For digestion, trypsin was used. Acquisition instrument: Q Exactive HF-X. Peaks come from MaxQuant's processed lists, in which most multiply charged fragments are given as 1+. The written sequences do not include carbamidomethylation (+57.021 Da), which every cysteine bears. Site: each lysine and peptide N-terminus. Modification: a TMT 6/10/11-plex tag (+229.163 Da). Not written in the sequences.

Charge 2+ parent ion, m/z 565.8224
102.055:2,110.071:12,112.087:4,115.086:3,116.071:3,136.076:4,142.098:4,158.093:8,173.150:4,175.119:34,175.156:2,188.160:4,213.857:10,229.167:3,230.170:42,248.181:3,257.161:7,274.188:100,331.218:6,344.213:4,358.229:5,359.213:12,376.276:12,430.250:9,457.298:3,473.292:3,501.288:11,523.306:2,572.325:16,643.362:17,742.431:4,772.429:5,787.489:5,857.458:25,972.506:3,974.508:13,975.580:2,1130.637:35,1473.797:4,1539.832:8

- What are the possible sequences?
  EAAAAVDVR [99%]

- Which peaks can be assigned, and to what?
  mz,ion
102.06,Imm-E
112.09,Imm-R-17
158.09,y1-17
175.12,y1
230.17,whole tag
257.16,y2-17
274.19,y2
331.22,a1
359.21,b1
430.25,b2
473.29,a3
501.29,b3
572.33,b4
643.36,b5
742.43,b6
772.43,y8
857.46,b7
1130.64,precursor

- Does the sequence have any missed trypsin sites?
  None were missed.